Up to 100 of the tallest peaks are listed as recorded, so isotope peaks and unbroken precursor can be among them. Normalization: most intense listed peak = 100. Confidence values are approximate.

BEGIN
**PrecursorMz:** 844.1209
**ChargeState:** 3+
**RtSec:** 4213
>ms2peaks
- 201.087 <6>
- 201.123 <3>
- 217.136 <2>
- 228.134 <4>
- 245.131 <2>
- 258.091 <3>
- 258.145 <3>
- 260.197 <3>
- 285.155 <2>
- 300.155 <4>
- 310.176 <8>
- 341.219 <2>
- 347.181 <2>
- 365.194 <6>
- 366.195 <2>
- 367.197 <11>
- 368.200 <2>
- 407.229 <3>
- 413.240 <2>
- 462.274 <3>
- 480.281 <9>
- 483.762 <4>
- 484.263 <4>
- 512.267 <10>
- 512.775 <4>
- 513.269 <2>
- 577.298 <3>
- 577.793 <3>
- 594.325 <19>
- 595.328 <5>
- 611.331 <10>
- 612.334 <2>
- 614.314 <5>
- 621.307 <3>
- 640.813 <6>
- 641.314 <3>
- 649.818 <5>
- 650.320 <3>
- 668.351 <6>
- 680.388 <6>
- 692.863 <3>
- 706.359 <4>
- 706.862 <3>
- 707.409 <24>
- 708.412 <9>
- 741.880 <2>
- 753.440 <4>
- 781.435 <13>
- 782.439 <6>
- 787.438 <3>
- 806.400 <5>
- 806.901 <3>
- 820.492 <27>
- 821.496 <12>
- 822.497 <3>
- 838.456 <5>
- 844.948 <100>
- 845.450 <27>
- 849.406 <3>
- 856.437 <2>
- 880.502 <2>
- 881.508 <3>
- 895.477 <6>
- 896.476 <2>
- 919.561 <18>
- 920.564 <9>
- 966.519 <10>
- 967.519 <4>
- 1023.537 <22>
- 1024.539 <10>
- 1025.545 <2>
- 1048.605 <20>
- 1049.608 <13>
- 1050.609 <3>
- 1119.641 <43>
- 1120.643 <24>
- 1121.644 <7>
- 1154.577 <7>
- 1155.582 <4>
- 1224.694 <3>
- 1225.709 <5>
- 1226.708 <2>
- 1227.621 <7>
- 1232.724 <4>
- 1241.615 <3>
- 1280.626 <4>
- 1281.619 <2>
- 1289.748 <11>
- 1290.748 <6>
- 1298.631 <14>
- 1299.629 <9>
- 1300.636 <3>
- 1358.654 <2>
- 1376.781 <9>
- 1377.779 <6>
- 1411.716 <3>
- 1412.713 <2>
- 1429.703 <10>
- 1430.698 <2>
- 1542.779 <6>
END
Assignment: NIHFVGIGGAGMSGIAEVLLNLGYK
Estimated probability: 99%
Formula: C115H184N30O32S; Theoretical neutral mass: 2529.3414 Da; Mass error: -0.2 ppm; Explained intensity: 72%; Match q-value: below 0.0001; Protein's organism: Cupriavidus necator; Precursor neutral mass: 2529.341 Da; Residues the ladder does not order: N1-I2, Y24-K25
Explained peaks: int(AE) (201.087), b2+ (228.134), int(SGI) (258.145), int(NLG) (285.155), int(AEV) (300.155), y2+ (310.176), int(LLN) (341.219), b3-H2O+ (347.181), b3+ (365.194), b3+ isotope (366.195), y3+ (367.197), y3+ isotope (368.200), int(IAEV) (413.240), y4-H2O+ (462.274), y4+ (480.281), b10++ (483.762), a4+ (484.263), b4+ (512.267), b4+ isotope (513.269), y5-NH3+ (577.298), b12++ (577.793), y5+ (594.325), y5+ isotope (595.328), b5+ (611.331), b5+ isotope (612.334), b13++ (621.307), b14-H2O++ (640.813), b14-H2O++ isotope (641.314), b14++ (649.818), b14++ isotope (650.320), b6+ (668.351), b15++ (706.359), b15++ isotope (706.862), y6+ (707.409), y6+ isotope (708.412), b16++ (741.880), a7+ (753.440), b7+ (781.435), b7+ isotope (782.439), b17++ (806.400), b17++ isotope (806.901), y7+ (820.492), y7+ isotope (821.496), y7+ 2nd isotope (822.497), b8+ (838.456), b9+ (895.477), b9+ isotope (896.476), y8+ (919.561), y8+ isotope (920.564), b10+ (966.519), b10+ isotope (967.519), b11+ (1023.537), b11+ isotope (1024.539), b11+ 2nd isotope (1025.545), y9+ (1048.605), y9+ isotope (1049.608), y9+ 2nd isotope (1050.609), y10+ (1119.641), y10+ isotope (1120.643), y10+ 2nd isotope (1121.644), b12+ (1154.577), b12+ isotope (1155.582), y11+ (1232.724), b13+ (1241.615), b14-H2O+ (1280.626), b14-H2O+ isotope (1281.619), y12+ (1289.748), y12+ isotope (1290.748), b14+ (1298.631), b14+ isotope (1299.629), b14+ 2nd isotope (1300.636), y13+ (1376.781), y13+ isotope (1377.779), b15+ (1411.716), b15+ isotope (1412.713)

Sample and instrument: The sample was sourced from Cupriavidus necator H16. Peptides were generated by digestion with trypsin. The instrument was Q Exactive HF, and the fragmentation method was HCD.